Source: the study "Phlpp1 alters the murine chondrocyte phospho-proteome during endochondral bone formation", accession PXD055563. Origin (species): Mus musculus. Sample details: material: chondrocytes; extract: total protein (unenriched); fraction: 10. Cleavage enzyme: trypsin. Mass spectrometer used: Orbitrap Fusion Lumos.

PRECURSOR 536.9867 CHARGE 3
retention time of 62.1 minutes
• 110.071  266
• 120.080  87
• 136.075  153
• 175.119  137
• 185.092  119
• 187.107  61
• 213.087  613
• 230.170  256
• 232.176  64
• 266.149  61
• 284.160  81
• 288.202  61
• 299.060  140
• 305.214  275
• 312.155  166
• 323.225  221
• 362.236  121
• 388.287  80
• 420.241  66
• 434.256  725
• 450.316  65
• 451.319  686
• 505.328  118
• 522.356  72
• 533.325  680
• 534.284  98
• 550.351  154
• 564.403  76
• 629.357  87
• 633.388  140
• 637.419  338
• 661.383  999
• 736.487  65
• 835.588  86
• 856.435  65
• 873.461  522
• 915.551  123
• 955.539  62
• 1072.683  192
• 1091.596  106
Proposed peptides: {"[+304.2071]-EVQPDVVSK[+304.2071]": "99%"}
Formula: C59[13C]14H123N13[15N]4O22
Calculated monoisotopic mass: 1607.9380 Da
Precursor mass error: +0.2 ppm
Matched intensity: 66%
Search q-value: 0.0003
Source protein: Lipoyl synthase, mitochondrial (Lias, Q99M04)
Precursor neutral mass: 1607.938 Da
Residues the ladder does not order: P4-D5, V7-S8
Fragment matches:
451.319	y1
637.419	y3
736.487	y4
434.256	b1
533.325	b2
661.383	b3
873.461	b5
856.435	b5-NH3
505.328	a2
633.388	a3
185.092	int. PD-CO
187.107	int. VS
213.087	int. PD
312.155	int. PDV
305.214	cleaved tag